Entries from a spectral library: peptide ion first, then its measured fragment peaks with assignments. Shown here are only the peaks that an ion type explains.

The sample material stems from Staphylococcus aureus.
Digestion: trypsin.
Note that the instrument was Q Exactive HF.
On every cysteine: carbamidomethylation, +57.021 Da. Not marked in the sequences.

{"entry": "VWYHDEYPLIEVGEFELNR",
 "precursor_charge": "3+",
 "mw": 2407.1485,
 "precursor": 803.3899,
 "Mz": [175.12,183.15,187.07,201.12,211.11,211.14,215.14,228.13,229.12,243.13,253.09,272.14,277.12,286.14,286.16,289.16,301.13,385.22,402.25,416.16,531.29,545.20,545.73,586.28,678.36,701.30,807.40,830.35,847.40,864.42,963.49,993.41,1074.53,1092.53,1175.55,1203.55],
 "abundance": [0.19,0.16,0.07,0.09,0.05,0.18,0.08,0.07,0.07,0.13,0.24,0.07,0.10,0.04,0.04,0.07,0.05,0.05,0.19,0.06,0.15,0.13,0.05,0.04,0.31,0.11,0.15,0.26,0.05,1.00,0.34,0.57,0.08,0.35,0.08,0.28],
 "label": ["y1","int PL-28","int GE","int EV-28","int EV-18","int PL","int IE-28","int LN","int EV","int IE","int HD","y2-17","int EF","int EVG","b2","y2","int YH","y3-17","y3","int YHD","y4","int YHDE","b8(2+)","b4","y5","b5","y6","b6","y7-17","y7","y8","b7","y9-18","y9","a9","b9"]}
Confidence: 99%

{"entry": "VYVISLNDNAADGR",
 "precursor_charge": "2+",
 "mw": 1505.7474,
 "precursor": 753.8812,
 "Mz": [136.08,175.12,232.14,235.14,244.09,257.12,263.14,330.14,343.16,362.21,457.21,603.29,832.36,1032.47],
 "abundance": [1.00,0.16,0.55,0.66,0.33,0.19,0.81,0.58,0.14,0.21,0.24,0.23,0.14,0.31],
 "label": ["imm Y","y1","y2","a2","int ADG","int NAA","b2","y3-17","int LND","b3","int LNDN","y6","y8","y10"]}
Confidence: 99%

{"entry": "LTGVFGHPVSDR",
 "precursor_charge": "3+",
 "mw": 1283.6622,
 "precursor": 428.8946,
 "Mz": [110.07,120.08,158.09,159.08,167.09,169.10,175.12,187.11,187.14,195.09,197.13,215.14,258.15,287.15,342.16,346.68,355.68,360.15,377.18,399.19,457.73,476.25,555.29,556.27,573.30,710.36,767.38,914.45],
 "abundance": [0.64,0.37,0.05,0.08,0.10,0.15,0.34,0.16,0.21,0.14,0.10,0.07,0.05,0.04,0.11,0.05,0.07,0.07,0.08,0.04,0.04,0.08,0.04,0.08,1.00,0.05,0.16,0.14],
 "label": ["imm H","imm F","y1-17","int TG","int GH-28","int VS-18","y1","int VS","a2","int GH","b2-18","b2","int TGV","y5(2+)","int FGH","y6-18(2+)","y6(2+)","y3-17","y3","int PVSD","y8(2+)","y4","y5-18","y5-17","y5","y6","y7","y8"]}
Confidence: 99%